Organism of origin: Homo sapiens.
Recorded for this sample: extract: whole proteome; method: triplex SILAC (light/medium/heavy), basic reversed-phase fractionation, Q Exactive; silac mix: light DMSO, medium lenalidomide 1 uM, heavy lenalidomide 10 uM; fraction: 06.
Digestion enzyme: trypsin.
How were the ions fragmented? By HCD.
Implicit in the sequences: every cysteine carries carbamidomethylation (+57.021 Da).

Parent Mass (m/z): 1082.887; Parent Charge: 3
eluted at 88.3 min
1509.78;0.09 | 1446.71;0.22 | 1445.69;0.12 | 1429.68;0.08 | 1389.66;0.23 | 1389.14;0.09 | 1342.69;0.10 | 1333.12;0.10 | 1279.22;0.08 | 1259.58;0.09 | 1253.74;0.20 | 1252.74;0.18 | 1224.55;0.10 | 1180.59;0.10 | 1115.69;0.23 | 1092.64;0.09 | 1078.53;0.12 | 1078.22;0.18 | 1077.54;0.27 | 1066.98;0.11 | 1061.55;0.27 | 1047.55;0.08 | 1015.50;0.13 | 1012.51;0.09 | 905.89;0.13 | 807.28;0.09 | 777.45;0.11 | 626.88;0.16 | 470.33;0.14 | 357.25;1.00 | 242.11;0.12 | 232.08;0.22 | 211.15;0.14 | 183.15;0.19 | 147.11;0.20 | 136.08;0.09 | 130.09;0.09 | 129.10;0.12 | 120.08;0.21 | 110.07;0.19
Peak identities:
  110.07 imm H
  120.08 imm F
  129.10 y1-H2O+
  130.09 y1-NH3+
  147.11 y1+
  183.15 internal LP-CO
  211.15 internal LP
  232.08 b2+
  357.25 y3+
  470.33 y4+
  626.88 y11++
  777.45 y14++
  807.28 b7+
  1061.55 precursor-CH4SO+++
  1115.69 y10+
  1252.74 y11+
  1253.74 y11+ isotope
  1342.69 y23++
  1389.14 b24++
  1389.66 b24++ isotope
  1445.69 b25++
Peptide matches:
1) ACTTEEDQEKLM(ox)QITSLHSLNAFLLPIK (0.90)
Modifications: oxidation on M12
Theoretical neutral mass: 3245.6312 Da
Matched intensity: 65%
Bond coverage: 9 of 27
From protein: GMP synthase [glutamine-hydrolyzing] (GMPS, P49915)
Residues: 488-515
Stretches of unproven order: A1-C2, T3-E5, E6-D7, Q8-I14, T15-L17, S19-L24, P26-I27